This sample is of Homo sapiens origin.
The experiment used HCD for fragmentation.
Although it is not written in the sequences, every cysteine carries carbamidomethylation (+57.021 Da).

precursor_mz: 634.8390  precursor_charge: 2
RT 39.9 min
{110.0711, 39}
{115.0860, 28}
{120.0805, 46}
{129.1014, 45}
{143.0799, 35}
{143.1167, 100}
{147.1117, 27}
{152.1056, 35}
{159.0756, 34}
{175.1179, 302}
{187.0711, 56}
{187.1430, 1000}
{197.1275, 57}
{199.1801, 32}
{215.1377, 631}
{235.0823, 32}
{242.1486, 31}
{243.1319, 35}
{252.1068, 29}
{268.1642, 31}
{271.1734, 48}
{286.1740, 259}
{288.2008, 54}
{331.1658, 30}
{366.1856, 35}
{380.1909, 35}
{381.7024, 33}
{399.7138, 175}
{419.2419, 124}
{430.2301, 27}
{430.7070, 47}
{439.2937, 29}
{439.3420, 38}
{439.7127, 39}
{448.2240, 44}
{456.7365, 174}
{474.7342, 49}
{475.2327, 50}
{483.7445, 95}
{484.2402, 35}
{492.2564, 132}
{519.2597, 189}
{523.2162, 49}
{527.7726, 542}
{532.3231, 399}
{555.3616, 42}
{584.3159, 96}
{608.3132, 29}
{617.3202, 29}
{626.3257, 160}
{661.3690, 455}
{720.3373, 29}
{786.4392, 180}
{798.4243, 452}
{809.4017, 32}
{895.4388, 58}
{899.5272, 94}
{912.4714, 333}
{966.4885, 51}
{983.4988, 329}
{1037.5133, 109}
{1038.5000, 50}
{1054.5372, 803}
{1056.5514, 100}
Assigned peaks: 175.12 is y1, 288.20 is y2, 419.24 is y3, 532.32 is y4, 661.37 is y5, 798.42 is y6, 399.71 is y6++, 912.47 is y7, 456.74 is y7++, 983.50 is y8, 492.26 is y8++, 1054.54 is y9, 527.77 is y9++, 584.32 is y10++, 215.14 is b2, 286.17 is b3, 608.31 is b6, 271.17 is y2-NH3, 895.44 is y7-NH3, 448.22 is y7-NH3++, 966.49 is y8-NH3, 483.74 is y8-NH3++, 1037.51 is y9-NH3, 519.26 is y9-NH3++, 197.13 is b2-H2O, 268.16 is b3-H2O, 187.14 is a2, 626.33 is prec-NH3++, 115.09 is int(AA-CO), 143.08 is int(AA), 243.13 is int(EL), 252.11 is int(NH), 380.19 is int(HEL), 110.07 is immonium H
Sequences that fit:
#1 TLAANHELMLR (99%)
Modifications: none
Error: -5.7 ppm
Intensity explained: 83%
Backbone bonds with an ion: 10 of 10
Source protein: Coiled-coil domain-containing protein 89 (CCDC89, Q8N998)
Organism: Homo sapiens
Order taken from the database: none